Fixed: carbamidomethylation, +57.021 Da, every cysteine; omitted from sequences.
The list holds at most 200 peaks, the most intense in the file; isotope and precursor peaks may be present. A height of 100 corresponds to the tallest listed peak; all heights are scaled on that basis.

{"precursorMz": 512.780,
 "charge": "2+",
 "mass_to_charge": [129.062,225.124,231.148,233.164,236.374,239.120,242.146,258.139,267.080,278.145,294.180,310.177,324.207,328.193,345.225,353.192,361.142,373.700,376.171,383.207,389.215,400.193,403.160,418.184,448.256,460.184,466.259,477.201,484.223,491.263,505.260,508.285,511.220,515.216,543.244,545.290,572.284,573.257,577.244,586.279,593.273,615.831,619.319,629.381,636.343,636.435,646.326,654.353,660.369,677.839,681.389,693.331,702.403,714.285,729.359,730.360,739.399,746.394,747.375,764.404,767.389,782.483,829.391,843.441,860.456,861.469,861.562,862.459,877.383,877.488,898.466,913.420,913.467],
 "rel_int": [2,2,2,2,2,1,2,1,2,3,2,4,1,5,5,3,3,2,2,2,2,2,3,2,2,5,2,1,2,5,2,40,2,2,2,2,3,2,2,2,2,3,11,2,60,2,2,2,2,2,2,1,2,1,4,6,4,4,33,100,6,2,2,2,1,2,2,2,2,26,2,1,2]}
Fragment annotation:
y3 345.225
y4 508.285
y5 636.343
y6 764.404
y7 877.488
b3 389.215
y3-17 328.193
y4-17 491.263
y5-17 619.319
y6-17 747.375
y7-17 860.456
a2 233.164
Peptide: FLQQYGLR
Probability: 99%
Not ruled out: nothing close
Intensity explained: 68%; Bonds covered: 5 of 7; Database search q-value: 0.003; Source protein: Phosphatidylethanolamine-binding protein 4 (Pebp4, Q9D9G2); Precursor neutral mass: 1023.545 Da

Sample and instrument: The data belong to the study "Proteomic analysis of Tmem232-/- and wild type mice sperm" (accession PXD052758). The sample was obtained from Mus musculus. The study asks how loss of the transmembrane protein TMEM232 causes immotile, malformed sperm and male infertility in mice. Sperm from caudal epididymides of three Tmem232 knockout and three wild-type adult mice were compared by TMT-labelled quantitative proteomics. The sample: material: sperm from caudal epididymis; time: 8 weeks old; multiplexed genotypes: Tmem232 knockout and wild type. Protease for the digest: trypsin. For these measurements the instrument was timsTOF Pro. Fragments with a clear isotope pattern were recalculated as singly charged ions.